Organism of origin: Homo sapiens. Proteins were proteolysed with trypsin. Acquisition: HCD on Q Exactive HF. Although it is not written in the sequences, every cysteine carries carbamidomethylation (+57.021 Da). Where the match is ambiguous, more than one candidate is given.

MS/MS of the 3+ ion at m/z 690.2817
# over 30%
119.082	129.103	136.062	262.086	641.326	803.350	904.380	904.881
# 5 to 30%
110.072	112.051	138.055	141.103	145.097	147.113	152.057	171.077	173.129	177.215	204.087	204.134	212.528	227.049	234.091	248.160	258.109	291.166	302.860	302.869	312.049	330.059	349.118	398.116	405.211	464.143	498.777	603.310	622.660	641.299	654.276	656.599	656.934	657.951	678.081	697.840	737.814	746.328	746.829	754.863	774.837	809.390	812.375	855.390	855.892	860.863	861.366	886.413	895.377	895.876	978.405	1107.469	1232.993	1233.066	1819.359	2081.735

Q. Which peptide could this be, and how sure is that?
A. TCSDGGPSSELAHS[+79.9663]PTNSGK 0.99

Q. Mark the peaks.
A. y1 (147.113), y2 (204.134), y3 (291.166), y4 (405.211), y6 (603.310), y9 (978.405), y14++ (746.328), y15++ (774.837), y16++ (803.350), y17++ (860.863), y18++ (904.380), y19+++ (656.599), b2 (262.086), b3 (349.118), b4 (464.143), y1-H2O (129.103), y8-H3PO4 (809.390), y14-NH3++ (737.814), y18-H3PO4++ (855.390), y18-H2O++ (895.377), a2 (234.091), immonium H (110.072), y19+++ isotope (656.934), y14++ isotope (746.829), y18-H3PO4++ isotope (855.892), y17++ isotope (861.366), y18++ isotope (904.881)